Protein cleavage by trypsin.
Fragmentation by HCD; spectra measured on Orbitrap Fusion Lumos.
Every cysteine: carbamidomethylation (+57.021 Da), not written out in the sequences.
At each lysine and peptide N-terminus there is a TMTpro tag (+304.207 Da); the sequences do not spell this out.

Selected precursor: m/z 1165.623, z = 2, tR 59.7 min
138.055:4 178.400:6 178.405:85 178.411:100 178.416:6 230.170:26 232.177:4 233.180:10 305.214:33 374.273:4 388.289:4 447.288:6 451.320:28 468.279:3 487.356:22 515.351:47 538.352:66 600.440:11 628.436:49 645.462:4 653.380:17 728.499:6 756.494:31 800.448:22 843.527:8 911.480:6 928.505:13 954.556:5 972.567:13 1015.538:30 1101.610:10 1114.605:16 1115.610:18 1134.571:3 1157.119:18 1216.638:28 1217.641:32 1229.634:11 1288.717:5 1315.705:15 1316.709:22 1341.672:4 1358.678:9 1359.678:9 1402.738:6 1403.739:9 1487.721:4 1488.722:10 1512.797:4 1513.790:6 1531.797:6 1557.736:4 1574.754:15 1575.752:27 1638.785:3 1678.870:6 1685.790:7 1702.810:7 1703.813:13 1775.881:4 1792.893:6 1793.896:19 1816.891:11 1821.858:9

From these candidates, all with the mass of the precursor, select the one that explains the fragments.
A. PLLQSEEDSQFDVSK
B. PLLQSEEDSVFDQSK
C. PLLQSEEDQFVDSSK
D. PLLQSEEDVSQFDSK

Final answer: D, PLLQSEEDVSQFDSK. Number of matched b and y ions: 16 for A, 18 for B, 16 for C and 22 for D.

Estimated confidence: 0.99
Labelled peaks:
y2	538.35
b3	628.44
b2	515.35
intact tag	305.21
b8 13C	1217.64
b4	756.49
y6	1015.54
y1	451.32
b8	1216.64
y11 13C	1575.75
a2	487.36
y4	800.45
b9 13C	1316.71
y7 13C	1115.61
parent-NH3(2+)	1157.12
y3	653.38
y7	1114.61
y11	1574.75
b9	1315.71
y12 13C	1703.81
b6	972.57
y5	928.51
y8	1229.63
a3	600.44
b7	1101.61
y9 13C	1359.68
b10 13C	1403.74
y9	1358.68
b5	843.53
y12-NH3	1685.79
y12	1702.81
b13	1792.89
a4	728.50
y5-NH3	911.48
b10	1402.74
b11-H2O 13C	1513.79
b6-H2O	954.56
y11-NH3	1557.74
y10	1487.72
b11-H2O	1512.80
a1	374.27
b13-NH3	1775.88